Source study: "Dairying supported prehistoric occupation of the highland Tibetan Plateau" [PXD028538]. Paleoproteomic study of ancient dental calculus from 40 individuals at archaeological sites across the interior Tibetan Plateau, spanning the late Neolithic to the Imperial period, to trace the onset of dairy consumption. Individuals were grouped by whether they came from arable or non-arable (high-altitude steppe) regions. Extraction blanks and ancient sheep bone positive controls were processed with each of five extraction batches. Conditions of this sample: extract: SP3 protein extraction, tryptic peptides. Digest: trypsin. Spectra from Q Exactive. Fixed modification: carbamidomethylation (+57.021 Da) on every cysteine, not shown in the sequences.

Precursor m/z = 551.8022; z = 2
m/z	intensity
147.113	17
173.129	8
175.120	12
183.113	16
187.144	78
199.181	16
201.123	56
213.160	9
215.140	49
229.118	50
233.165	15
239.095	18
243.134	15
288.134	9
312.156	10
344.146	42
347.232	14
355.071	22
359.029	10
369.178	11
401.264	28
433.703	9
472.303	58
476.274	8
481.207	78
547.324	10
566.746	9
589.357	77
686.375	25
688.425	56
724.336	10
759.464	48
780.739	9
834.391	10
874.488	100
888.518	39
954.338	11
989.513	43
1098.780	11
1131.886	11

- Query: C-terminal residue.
  K (lysine).

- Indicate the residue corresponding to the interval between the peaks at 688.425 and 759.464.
  Subtraction gives 71.039, which matches the residue mass of alanine (A) (71.037).

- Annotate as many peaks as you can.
  147.113 -> y1; 201.123 -> a2; 213.160 -> int(VI); 215.140 -> int(IE-CO); 229.118 -> b2; 243.134 -> int(IE); 344.146 -> b3; 347.232 -> y3; 476.274 -> y4; 589.357 -> y5; 688.425 -> y6; 759.464 -> y7; 874.488 -> y8; 989.513 -> y9

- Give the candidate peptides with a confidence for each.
  LDDAVIETVK
How sure: near certain, 99%